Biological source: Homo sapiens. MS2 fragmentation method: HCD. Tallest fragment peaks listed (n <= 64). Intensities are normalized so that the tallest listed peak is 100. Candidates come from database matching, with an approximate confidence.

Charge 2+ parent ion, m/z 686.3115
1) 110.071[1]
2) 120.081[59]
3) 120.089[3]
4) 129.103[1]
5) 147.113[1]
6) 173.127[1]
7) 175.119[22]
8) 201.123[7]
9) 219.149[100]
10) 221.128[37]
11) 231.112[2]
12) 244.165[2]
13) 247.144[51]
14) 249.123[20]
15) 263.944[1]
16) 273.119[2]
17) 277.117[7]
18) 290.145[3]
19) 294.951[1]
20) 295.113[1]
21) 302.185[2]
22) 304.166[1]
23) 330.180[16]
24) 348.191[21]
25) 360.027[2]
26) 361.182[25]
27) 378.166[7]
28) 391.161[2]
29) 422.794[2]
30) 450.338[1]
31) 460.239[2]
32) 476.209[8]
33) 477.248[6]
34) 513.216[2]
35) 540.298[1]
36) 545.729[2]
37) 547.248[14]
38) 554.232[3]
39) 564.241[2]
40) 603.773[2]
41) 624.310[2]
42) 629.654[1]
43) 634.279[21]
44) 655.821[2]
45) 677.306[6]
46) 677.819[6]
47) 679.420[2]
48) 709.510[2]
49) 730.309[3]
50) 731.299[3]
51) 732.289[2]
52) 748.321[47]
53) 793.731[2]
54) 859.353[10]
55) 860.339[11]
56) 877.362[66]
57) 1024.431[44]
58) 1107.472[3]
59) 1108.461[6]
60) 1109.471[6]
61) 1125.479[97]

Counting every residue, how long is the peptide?
12 residues.

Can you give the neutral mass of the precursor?
It comes to 1370.608 Da, via (m/z − 1.00728) × 2.

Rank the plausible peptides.
FVTFENSADADR
Chance of being right: 99%

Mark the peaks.
175.12 y1+
290.15 y2+
361.18 y3+
476.21 y4+
547.25 y5+
634.28 y6+
748.32 y7+
877.36 y8+
1024.43 y9+
1125.48 y10+
247.14 b2+
348.19 b3+
273.12 y2-NH3+
730.31 y7-H2O+
731.30 y7-NH3+
859.35 y8-H2O+
860.34 y8-NH3+
1107.47 y10-H2O+
1108.46 y10-NH3+
554.23 y10-H2O++
603.77 y11-H2O++
330.18 b3-H2O+
477.25 b4-H2O+
219.15 a2+
677.31 p-H2O++
173.13 int(VT-CO)
201.12 int(VT)
221.13 int(TF-CO)
231.11 int(TF-H2O)
249.12 int(TF)
277.12 int(FE)
378.17 int(TFE)
391.16 int(FEN)
120.08 immonium F
1109.47 y10-NH3+ M+1

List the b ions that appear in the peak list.
b2 and b3.